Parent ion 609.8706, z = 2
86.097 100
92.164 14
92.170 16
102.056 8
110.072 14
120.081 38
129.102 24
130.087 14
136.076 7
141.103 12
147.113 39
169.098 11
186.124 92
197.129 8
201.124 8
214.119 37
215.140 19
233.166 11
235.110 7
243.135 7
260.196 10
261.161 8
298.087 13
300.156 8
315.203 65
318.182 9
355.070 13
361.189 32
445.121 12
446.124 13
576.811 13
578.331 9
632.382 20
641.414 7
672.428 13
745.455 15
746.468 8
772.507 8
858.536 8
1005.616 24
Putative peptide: NVFLLGFIPAK [0.99]
Modified residues: none
Monoisotopic mass: 1217.7172 Da
Error: +7.7 ppm
Backbone bonds with an ion: 6 of 10
From protein: Regulator of nonsense transcripts 1 (Upf1, Q9EPU0)
Species: Mus musculus
Observed mass: 1217.727 Da
Assignments:
86.097,immonium L/I
120.081,immonium F
129.102,y1-H2O
130.087,y1-NH3
141.103,PA-CO internal
147.113,y1
169.098,PA internal
186.124,a2
201.124,y2-NH3
214.119,b2
233.166,FL-CO internal
261.161,FL internal
315.203,y3
318.182,LGF internal
361.189,b3
632.382,y6
745.455,y7
858.536,y8
1005.616,y9

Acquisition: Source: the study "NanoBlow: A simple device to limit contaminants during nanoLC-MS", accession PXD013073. Sample from Mus musculus. Recorded for this sample: material: brain tryptic digest; dose: 100 ng peptide injected. Enzyme: trypsin. Mass spectrometer Q Exactive, fragmentation HCD.